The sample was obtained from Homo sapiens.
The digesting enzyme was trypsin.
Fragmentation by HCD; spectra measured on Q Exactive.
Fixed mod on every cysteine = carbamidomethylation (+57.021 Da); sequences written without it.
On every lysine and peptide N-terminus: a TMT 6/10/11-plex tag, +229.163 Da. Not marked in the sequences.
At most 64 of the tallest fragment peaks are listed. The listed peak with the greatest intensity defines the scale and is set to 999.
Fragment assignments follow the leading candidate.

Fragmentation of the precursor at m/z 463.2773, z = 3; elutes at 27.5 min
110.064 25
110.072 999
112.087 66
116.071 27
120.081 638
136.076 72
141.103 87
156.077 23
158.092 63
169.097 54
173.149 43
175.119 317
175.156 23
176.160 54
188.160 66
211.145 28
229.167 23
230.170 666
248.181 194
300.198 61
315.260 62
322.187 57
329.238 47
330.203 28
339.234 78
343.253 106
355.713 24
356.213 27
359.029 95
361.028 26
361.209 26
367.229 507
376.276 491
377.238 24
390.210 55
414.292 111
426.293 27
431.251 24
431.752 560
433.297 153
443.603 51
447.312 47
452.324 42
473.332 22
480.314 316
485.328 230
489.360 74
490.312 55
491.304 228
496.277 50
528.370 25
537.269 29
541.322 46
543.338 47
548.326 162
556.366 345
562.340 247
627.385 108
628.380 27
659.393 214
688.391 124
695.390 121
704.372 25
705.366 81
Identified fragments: y(1) +K (376.276), y(2) +G (433.297), y(3) +D (548.326), y(4) +F (695.390), b(1) +L (343.253), b(2) +A (414.292), b(3) +A (485.328), b(4) +A (556.366), a(1) (315.260), a(4) (528.370), imm(H) (110.072), imm(F) (120.081), whole tag (230.170)
Likeliest peptide: LAAAHFDGK
Confidence in the match: 99%
Other possibilities: nothing close
Mods: only the fixed ones | Intensity explained: 47% | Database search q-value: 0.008 | Protein: NmrA-like family domain-containing protein 1 (NMRAL1, Q9HBL8) | Position in protein: 125-133 | Order taken from the database: none